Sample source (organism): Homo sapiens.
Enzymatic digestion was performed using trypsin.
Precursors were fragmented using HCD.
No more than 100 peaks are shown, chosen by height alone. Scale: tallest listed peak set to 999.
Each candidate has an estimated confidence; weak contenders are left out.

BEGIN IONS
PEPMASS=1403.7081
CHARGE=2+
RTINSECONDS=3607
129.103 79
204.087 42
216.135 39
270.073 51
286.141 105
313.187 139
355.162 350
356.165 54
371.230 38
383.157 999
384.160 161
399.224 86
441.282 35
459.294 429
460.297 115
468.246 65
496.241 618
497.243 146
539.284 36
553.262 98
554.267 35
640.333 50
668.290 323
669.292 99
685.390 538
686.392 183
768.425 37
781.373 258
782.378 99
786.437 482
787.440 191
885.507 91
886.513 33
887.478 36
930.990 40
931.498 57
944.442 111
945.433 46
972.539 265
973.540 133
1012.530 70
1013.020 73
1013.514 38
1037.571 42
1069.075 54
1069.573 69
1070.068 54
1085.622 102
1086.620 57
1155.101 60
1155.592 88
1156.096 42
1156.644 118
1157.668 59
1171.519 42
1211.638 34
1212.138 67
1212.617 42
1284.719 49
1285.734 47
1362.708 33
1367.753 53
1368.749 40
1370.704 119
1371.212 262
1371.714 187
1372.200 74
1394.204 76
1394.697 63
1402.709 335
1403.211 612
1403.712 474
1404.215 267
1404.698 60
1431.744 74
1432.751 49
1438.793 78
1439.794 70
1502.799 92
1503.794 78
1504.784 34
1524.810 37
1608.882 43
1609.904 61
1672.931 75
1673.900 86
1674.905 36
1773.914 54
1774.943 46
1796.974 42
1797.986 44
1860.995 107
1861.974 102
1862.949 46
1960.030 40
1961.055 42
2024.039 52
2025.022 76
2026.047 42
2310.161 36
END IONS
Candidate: DN[+0.9840]GIIGDIYSTGLAMQALSVTPEPSKK
Probability correct: 0.90
Next best: none close
Chemical formula: C122H200N30O43S
Error: -3.2 ppm
Matched intensity: 57%
Bond coverage: 7 of 26
Protein match: Cobalamin binding intrinsic factor (CBLIF, P27352)
Taxon: Homo sapiens
Residues whose order the peaks leave open: D1-M15, Q16-A17, P22-E23, P24-K27
Peak assignments:
| m/z | ion |
|---|---|
| 383.157 | b(4)-H2O |
| 496.241 | b(5)-H2O |
| 685.390 | y(6) |
| 786.437 | y(7) |
| 1403.712 | precursor 2+ |
| 459.294 | y(4) |
| 668.290 | b(7)-H2O |
| 1404.215 | precursor 2+ isotope |
| 972.539 | y(9) |
| 781.373 | b(8)-H2O |
| 787.440 | y(7) isotope |
| 686.392 | y(6) isotope |
| 384.160 | b(4)-H2O isotope |
| 497.243 | b(5)-H2O isotope |
| 313.187 | internal-QAL |
| 973.540 | y(9) isotope |
| 460.297 | y(4) isotope |
| 944.442 | b(9)-H2O |
| 286.141 | internal-N[+0.9840]GI |
| 1085.622 | y(10) |
| 782.378 | b(8)-H2O isotope |
| 669.292 | b(7)-H2O isotope |
| 553.262 | b(6)-H2O |
| 885.507 | y(8) |
| 399.224 | internal-N[+0.9840]GII |
| 129.103 | y(1)-H2O |
| 1086.620 | y(10) isotope |
| 270.073 | b(3)-H2O |
| 1284.719 | y(12) |
| 216.135 | internal-SK |
| 371.230 | internal-ALSV |
| 768.425 | y(7)-H2O |
| 539.284 | internal-PEPSK |
| 441.282 | y(4)-H2O |
| 554.267 | b(6)-H2O isotope |
| 886.513 | y(8) isotope |